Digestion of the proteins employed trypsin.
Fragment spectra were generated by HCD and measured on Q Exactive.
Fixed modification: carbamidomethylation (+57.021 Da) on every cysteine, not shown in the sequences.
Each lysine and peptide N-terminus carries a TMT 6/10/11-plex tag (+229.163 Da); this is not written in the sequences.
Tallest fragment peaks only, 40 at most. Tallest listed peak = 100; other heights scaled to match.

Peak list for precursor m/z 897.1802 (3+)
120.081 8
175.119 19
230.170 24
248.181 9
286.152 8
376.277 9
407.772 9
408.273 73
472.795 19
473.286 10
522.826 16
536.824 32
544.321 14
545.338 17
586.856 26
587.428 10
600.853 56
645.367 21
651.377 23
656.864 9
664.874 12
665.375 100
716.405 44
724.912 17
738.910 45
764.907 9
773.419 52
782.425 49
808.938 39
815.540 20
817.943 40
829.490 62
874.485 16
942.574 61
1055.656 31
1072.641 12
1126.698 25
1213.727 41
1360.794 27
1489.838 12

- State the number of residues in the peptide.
  Residue count: 20.

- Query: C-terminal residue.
  Arginine, i.e. R.

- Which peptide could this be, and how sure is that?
  1) KLDEQQEFSAIILATAGLQR (confident)

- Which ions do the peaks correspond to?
  665.375 (b7^2+), 408.273 (b3^2+), 829.490 (y8), 942.574 (y9), 600.853 (b6^2+), 773.419 (b9-H2O^2+), 782.425 (b9^2+), 738.910 (b8^2+), 716.405 (y7), 1213.727 (y12), 817.943 (b10^2+), 808.938 (b10-H2O^2+), 536.824 (b5^2+), 1055.656 (y10), 1360.794 (y13), 1126.698 (y11), 230.170 (cleaved tag), 645.367 (y6), 815.540 (b3), 175.119 (y1), 472.795 (b4^2+), 874.485 (b11^2+), 544.321 (y5), 1072.641 (b5), 1489.838 (y14), 473.286 (y4), 587.428 (b1), 656.864 (b7-NH3^2+), 120.081 (immonium F), 286.152 (y2-NH3)

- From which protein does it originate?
  Porphobilinogen deaminase (HMBS, P08397), residues 176 to 195.

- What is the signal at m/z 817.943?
  m/z 817.943 is due to b10^2+, that is, the first 10 residues (KLDEQQEFSA), charge 2+.

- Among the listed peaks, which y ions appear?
  y1, y4, y5, y6, y7, y8, y9, y10, y11, y12, y13 and y14.

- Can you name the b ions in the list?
  b1, b3, b4, b5, b6, b7, b8, b9, b10 and b11.